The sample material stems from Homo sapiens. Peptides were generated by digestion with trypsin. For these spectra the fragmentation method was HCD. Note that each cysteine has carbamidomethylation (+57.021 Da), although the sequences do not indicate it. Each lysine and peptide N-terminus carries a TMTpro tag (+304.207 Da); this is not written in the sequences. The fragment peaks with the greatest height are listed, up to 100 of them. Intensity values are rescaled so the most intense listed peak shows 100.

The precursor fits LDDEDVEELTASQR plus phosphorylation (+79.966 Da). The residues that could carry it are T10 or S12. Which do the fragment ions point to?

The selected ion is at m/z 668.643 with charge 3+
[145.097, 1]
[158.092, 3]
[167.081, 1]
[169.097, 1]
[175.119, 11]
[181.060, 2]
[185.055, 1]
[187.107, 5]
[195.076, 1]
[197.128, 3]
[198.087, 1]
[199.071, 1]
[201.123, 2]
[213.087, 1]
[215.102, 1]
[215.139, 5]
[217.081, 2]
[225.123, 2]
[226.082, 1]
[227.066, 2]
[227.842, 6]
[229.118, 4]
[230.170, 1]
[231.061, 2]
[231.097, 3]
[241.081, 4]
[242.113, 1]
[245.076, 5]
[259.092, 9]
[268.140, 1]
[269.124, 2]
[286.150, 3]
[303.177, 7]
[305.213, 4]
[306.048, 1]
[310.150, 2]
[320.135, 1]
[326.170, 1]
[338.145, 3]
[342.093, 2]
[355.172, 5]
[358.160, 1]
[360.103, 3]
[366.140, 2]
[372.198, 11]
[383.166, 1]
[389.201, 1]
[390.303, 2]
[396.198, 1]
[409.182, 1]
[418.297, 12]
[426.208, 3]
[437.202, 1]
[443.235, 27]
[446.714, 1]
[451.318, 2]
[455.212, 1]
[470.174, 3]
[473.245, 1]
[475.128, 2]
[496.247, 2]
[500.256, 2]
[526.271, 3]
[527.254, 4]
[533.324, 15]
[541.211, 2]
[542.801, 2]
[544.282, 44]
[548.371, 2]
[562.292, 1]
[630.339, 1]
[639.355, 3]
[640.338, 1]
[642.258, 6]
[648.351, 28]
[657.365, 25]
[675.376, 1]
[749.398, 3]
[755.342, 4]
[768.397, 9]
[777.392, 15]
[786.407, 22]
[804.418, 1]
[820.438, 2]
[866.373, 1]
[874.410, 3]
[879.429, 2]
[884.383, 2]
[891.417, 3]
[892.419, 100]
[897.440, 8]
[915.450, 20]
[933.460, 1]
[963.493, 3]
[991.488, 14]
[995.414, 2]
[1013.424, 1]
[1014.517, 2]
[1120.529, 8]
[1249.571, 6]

The peptide is LDDEDVEELTAS[Phospho]QR; the site is S12. The observation of y3 at 470.174 and y4 at 541.211 is consistent with S12 and inconsistent with T10.

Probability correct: 0.99
Marked peaks:
175.119  y1
303.177  y2
470.174  y3
541.211  y4
642.258  y5
755.342  y6
884.383  y7
1013.424  y8
418.297  b1
533.324  b2
648.351  b3
777.392  b4
892.419  b5
991.488  b6
1120.529  b7
1249.571  b8
158.092  y1-17
286.150  y2-17
372.198  y3-98
443.235  y4-98
544.282  y5-98
657.365  y6-98
786.407  y7-98
866.373  y7-18
915.450  y8-98
995.414  y8-18
1014.517  y9-98
630.339  b3-18
874.410  b5-18
390.303  a1
749.398  a4
963.493  a6
187.107  int DV-28
197.128  int LT-18
201.123  int VE-28
215.102  int DV
215.139  int LT
217.081  int DE-28
227.066  int DE-18
229.118  int VE
231.061  int DD
231.097  int EE-28
241.081  int EE-18
245.076  int DE
259.092  int EE
342.093  int DDE-18
358.160  int VEE
360.103  int DDE
475.128  int DDED
305.213  tag ion